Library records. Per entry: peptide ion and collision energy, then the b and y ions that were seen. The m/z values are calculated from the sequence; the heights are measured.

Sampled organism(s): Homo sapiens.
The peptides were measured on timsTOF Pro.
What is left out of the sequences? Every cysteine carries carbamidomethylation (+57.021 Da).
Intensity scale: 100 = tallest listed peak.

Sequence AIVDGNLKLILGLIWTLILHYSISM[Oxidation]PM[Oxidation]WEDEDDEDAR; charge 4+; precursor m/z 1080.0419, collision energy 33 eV
mz 640.239 rel 100 ann y10^2
mz 879.317 rel 86 ann y14^2
mz 717.458 rel 73 ann b14^2
mz 762.283 rel 61 ann y12^2
mz 974.106 rel 51 ann b18^2
mz 835.801 rel 42 ann y13^2
mz 720.279 rel 38 ann y6
mz 361.183 rel 31 ann y3
mz 1279.471 rel 16 ann y10
mz 1093.392 rel 13 ann y9

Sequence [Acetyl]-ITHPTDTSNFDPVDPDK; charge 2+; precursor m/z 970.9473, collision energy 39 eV
mz 785.368 rel 100 ann y7
mz 359.193 rel 93 ann y3
mz 808.384 rel 73 ann b7
mz 474.219 rel 71 ann y4
mz 491.261 rel 71 ann b4

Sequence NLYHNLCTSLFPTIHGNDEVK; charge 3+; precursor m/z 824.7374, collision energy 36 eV
mz 628.817 rel 100 ann y11^2
mz 1109.559 rel 90 ann y10
mz 972.978 rel 70 ann y17^2
mz 555.283 rel 64 ann y10^2
mz 798.374 rel 56 ann y7
mz 508.735 rel 49 ann b8^2
mz 859.414 rel 47 ann y15^2
mz 685.359 rel 42 ann y12^2
mz 682.327 rel 42 ann b11^2
mz 906.448 rel 40 ann b15^2
mz 608.793 rel 39 ann b10^2
mz 915.956 rel 39 ann y16^2
mz 642.299 rel 38 ann b5
mz 1049.494 rel 36 ann b18^2
mz 1016.462 rel 35 ann b8
mz 391.198 rel 32 ann b3
mz 755.383 rel 30 ann b6
mz 528.257 rel 30 ann b4
mz 552.251 rel 28 ann b9^2
mz 375.224 rel 25 ann y3
mz 661.315 rel 24 ann y6
mz 1041.507 rel 24 ann y18^2
mz 1103.494 rel 23 ann b9
mz 991.981 rel 22 ann b17^2
mz 246.181 rel 20 ann y2
mz 1012.506 rel 18 ann y9
mz 911.458 rel 14 ann y8
mz 915.414 rel 5 ann b7
mz 1216.578 rel 5 ann b10

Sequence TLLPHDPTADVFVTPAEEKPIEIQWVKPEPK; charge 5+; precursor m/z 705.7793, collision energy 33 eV
mz 677.362 rel 100 ann b6
mz 732.417 rel 79 ann y12^2
mz 946.499 rel 77 ann b9
mz 697.424 rel 59 ann y6
mz 1011.562 rel 58 ann y8
mz 470.261 rel 58 ann y4
mz 1109.609 rel 58 ann y19^2
mz 349.216 rel 55 ann y6^2
mz 598.356 rel 55 ann y5
mz 1060.075 rel 53 ann y18^2
mz 438.235 rel 47 ann b8^2
mz 774.414 rel 47 ann b7
mz 683.890 rel 46 ann y11^2
mz 627.348 rel 45 ann y10^2
mz 580.801 rel 44 ann b11^2
mz 506.285 rel 42 ann y8^2
mz 562.827 rel 41 ann y9^2
mz 328.223 rel 40 ann b3
mz 860.985 rel 40 ann y14^2
mz 925.507 rel 39 ann y15^2
mz 244.166 rel 38 ann y2
mz 1009.552 rel 37 ann y17^2
mz 1061.526 rel 37 ann b10
mz 1307.663 rel 33 ann b12
mz 562.335 rel 31 ann b5
mz 875.462 rel 31 ann b8
mz 1136.597 rel 30 ann b21^2
mz 796.464 rel 28 ann y13^2
mz 967.481 rel 20 ann b18^2
mz 883.504 rel 20 ann y7
mz 1160.595 rel 12 ann b11
mz 531.267 rel 5 ann b10^2

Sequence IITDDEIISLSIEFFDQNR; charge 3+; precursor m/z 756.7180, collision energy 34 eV
mz 800.404 rel 100 ann b7
mz 340.162 rel 94 ann y5^2
mz 955.427 rel 70 ann y7
mz 826.384 rel 68 ann y6
mz 289.162 rel 67 ann y2
mz 417.220 rel 47 ann y3
mz 679.316 rel 42 ann y5
mz 1155.543 rel 39 ann y9
mz 687.320 rel 38 ann b6
mz 532.247 rel 31 ann y4
mz 913.488 rel 22 ann b8

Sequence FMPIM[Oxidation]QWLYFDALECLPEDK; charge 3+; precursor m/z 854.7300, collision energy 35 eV
mz 950.426 rel 100 ann b7
mz 488.235 rel 96 ann y4
mz 890.392 rel 85 ann y7
mz 1003.477 rel 83 ann y8

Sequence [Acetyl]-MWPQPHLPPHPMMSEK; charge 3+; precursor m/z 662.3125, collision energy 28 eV
mz 585.249 rel 100 ann b4
mz 625.268 rel 82 ann y5
mz 813.400 rel 60 ann y14^2
mz 1400.681 rel 58 ann y12
mz 764.874 rel 54 ann y13^2
mz 919.912 rel 47 ann b15^2
mz 700.844 rel 19 ann y12^2

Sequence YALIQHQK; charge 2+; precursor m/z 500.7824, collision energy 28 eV
mz 461.276 rel 100 ann b4
mz 540.289 rel 100 ann y4
mz 348.192 rel 99 ann b3
mz 235.108 rel 81 ann b2
mz 837.494 rel 73 ann y7
mz 766.457 rel 60 ann y6
mz 653.373 rel 53 ann y5
mz 412.230 rel 37 ann y3

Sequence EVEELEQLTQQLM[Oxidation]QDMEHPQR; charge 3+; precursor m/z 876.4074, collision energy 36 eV
mz 650.792 rel 100 ann y10^2
mz 1014.467 rel 75 ann y16^2
mz 229.118 rel 60 ann b2
mz 885.917 rel 54 ann y14^2
mz 600.288 rel 53 ann b5
mz 949.946 rel 51 ann y15^2
mz 797.372 rel 49 ann y6
mz 400.230 rel 48 ann y3
mz 1071.009 rel 47 ann y17^2
mz 487.203 rel 44 ann b4
mz 537.289 rel 43 ann y4
mz 778.851 rel 42 ann y12^2
mz 829.375 rel 41 ann y13^2
mz 594.250 rel 41 ann y9^2
mz 520.733 rel 36 ann y8^2
mz 714.822 rel 36 ann y11^2
mz 857.389 rel 34 ann b7
mz 1200.052 rel 34 ann y19^2
mz 1071.521 rel 33 ann b9
mz 729.330 rel 31 ann b6
mz 1135.531 rel 28 ann y18^2
mz 358.161 rel 22 ann b3
mz 970.473 rel 9 ann b8
mz 1300.577 rel 4 ann y10

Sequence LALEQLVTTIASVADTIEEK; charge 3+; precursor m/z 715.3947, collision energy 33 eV
mz 668.398 rel 100 ann b6
mz 518.282 rel 78 ann y4
mz 805.394 rel 78 ann y7
mz 405.198 rel 77 ann y3
mz 1062.531 rel 75 ann y10
mz 969.562 rel 71 ann b9
mz 991.494 rel 62 ann y9
mz 767.466 rel 59 ann b7
mz 619.330 rel 58 ann y5
mz 734.357 rel 50 ann y6
mz 555.314 rel 44 ann b5
mz 904.462 rel 43 ann y8
mz 1240.715 rel 42 ann b12
mz 868.514 rel 32 ann b8
mz 531.769 rel 23 ann y10^2
mz 1276.663 rel 19 ann y12

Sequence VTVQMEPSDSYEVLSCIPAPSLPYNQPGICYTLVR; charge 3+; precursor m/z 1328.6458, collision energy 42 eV
mz 651.382 rel 100 ann y5
mz 688.333 rel 83 ann b6
mz 1023.527 rel 73 ann y18^2
mz 790.898 rel 51 ann y13^2
mz 1203.601 rel 51 ann y21^2
mz 387.271 rel 44 ann y3

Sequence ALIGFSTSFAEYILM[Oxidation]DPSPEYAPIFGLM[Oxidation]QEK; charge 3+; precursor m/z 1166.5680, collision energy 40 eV
mz 861.924 rel 100 ann y15^2
mz 769.882 rel 94 ann y13^2
mz 919.438 rel 92 ann y16^2
mz 690.382 rel 65 ann b7
mz 1124.562 rel 59 ann b11
mz 589.334 rel 48 ann b6
mz 868.423 rel 45 ann y7
mz 1078.560 rel 42 ann y9
mz 664.333 rel 37 ann y5

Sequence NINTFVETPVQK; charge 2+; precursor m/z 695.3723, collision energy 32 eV
mz 228.134 rel 100 ann b2
mz 1162.610 rel 88 ann y10
mz 275.171 rel 85 ann y2
mz 947.520 rel 82 ann y8
mz 471.293 rel 80 ann y4
mz 572.340 rel 79 ann y5
mz 701.383 rel 78 ann y6
mz 374.240 rel 74 ann y3
mz 818.404 rel 68 ann b7
mz 800.451 rel 64 ann y7
mz 689.362 rel 61 ann b6
mz 342.177 rel 57 ann b3
mz 1016.505 rel 52 ann b9
mz 590.293 rel 45 ann b5
mz 1115.573 rel 44 ann b10
mz 919.452 rel 34 ann b8
mz 443.225 rel 30 ann b4
mz 1048.567 rel 27 ann y9

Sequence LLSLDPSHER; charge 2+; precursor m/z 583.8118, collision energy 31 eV
mz 625.305 rel 100 ann y5
mz 542.318 rel 52 ann b5
mz 740.332 rel 46 ann y6
mz 314.207 rel 37 ann b3
mz 227.175 rel 34 ann b2
mz 940.448 rel 32 ann y8
mz 528.253 rel 30 ann y4
mz 853.416 rel 26 ann y7
mz 992.505 rel 25 ann b9
mz 1053.532 rel 22 ann y9
mz 441.220 rel 21 ann y3
mz 427.292 rel 18 ann b4